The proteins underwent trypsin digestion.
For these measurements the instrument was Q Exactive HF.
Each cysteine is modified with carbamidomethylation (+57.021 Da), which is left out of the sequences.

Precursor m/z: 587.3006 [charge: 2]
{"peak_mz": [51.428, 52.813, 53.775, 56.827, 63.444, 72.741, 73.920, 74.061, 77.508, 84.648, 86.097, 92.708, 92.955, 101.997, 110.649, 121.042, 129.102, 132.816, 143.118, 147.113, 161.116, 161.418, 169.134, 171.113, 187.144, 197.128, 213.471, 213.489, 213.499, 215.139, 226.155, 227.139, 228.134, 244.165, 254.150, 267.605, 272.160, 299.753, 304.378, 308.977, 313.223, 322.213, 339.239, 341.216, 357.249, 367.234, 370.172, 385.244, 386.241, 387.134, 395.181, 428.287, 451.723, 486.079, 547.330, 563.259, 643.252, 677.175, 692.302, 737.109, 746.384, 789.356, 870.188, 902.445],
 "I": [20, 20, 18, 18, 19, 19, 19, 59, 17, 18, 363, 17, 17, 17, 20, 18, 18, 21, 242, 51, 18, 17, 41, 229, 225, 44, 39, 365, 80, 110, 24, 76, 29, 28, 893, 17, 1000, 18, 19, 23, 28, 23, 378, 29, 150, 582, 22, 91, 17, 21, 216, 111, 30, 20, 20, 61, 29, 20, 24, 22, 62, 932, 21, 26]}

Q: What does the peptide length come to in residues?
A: 10 residues long.

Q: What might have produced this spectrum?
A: GLTIPECQQK
Estimated probability: 0.99

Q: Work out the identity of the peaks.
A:
imm. T 74.061
imm. L/I 86.097
y1-H2O 129.102
a2 143.118
y1 147.113
b2 171.113
internal LT-CO 187.144
internal LT-H2O 197.128
internal LT 215.139
a3 244.165
b3-H2O 254.150
b3 272.160
a4 357.249
b4-H2O 367.234
b4 385.244
internal PEC 387.134
y6 2+ 395.181
y7 2+ 451.723
y4 563.259
internal PECQQ 643.252
y5 692.302
y6 789.356
y7 902.445

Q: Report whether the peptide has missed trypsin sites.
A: Missed cleavages: none.

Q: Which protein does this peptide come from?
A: Citrate synthase (CNAG_00061, J9VHV5), residues 95 to 104.

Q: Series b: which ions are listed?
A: b2, b3 and b4.

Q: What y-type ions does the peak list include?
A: y1, y4, y5, y6 and y7.